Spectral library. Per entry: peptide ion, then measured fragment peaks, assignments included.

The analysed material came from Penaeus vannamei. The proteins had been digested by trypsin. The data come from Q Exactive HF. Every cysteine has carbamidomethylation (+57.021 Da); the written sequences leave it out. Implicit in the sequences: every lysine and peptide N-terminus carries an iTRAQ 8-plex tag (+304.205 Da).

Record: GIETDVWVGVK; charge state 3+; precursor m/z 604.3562
110.071	13	?
129.102	6	internal VG-CO
130.065	21	?
132.081	5	?
136.076	12	?
139.086	6	?
141.093	12	?
143.099	7	?
145.099	9	?
145.110	4	?
147.110	14	?
149.117	6	?
156.077	9	?
157.097	7	internal VG
159.091	100	imm. W
159.103	6	?
163.111	4	?
175.119	9	?
183.149	10	?
187.087	9	?
187.144	5	?
201.182	19	?
203.183	18	?
205.190	10	?
215.140	6	?
219.192	24	?
221.194	17	?
223.201	10	?
253.079	5	?
258.161	9	internal VW-CO
286.154	5	internal VW
305.208	16	?
344.198	4	?
362.229	13	b1
388.730	7	?
404.276	6	?
418.294	4	?
433.265	10	?
450.311	5	?
451.314	63	y1
475.315	15	b2
505.280	4	?
533.319	5	?
550.382	14	y2
553.289	8	?
580.336	19	?
596.350	10	?
606.405	4	?
607.404	63	y3
646.405	5	?
693.418	10	?
705.405	4	b4
706.474	14	y4
753.410	4	?
776.453	9	?
793.448	4	?
794.459	8	?
819.432	4	?
820.432	58	b5
891.509	4	a6
918.506	4	?
919.500	54	b6
1091.598	6	?
1105.577	9	b7
Posterior probability: 0.99

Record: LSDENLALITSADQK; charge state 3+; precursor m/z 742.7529
102.055	5	imm. E
110.071	11	?
136.075	6	?
141.093	6	?
143.099	14	?
145.099	17	?
145.110	5	?
147.110	7	?
159.076	5	internal SA
159.091	6	?
163.111	7	?
171.076	10	internal TS-H2O
175.119	8	?
189.087	7	internal TS
197.128	5	internal IT-H2O
199.180	8	internal LI-CO
201.182	34	?
203.184	7	?
215.139	9	internal IT
219.192	36	?
221.193	7	?
227.174	5	internal LI
242.114	7	?
250.151	8	?
253.079	11	?
284.159	6	?
290.149	6	?
305.209	18	whole tag
310.212	5	?
314.673	6	?
323.219	5	?
418.294	30	b1
432.222	18	?
451.315	53	y1
477.260	5	y6^2+
488.765	69	?
505.325	7	b2
524.284	34	?
561.358	5	?
562.348	22	y2-NH3
579.374	32	y2
620.354	16	b3
628.343	27	?
638.269	11	?
651.331	8	?
694.401	36	y3
735.338	5	?
749.392	13	b4
765.442	25	y4
782.380	22	?
798.446	9	?
852.470	35	y5
862.438	6	?
863.438	96	b5
935.496	5	y6-H2O
952.465	7	?
953.519	49	y6
976.523	38	b6
1046.562	5	?
1047.560	100	b7
1066.601	12	y7
1160.645	48	b8
1179.679	6	y8
1273.719	6	b9
Posterior probability: 0.99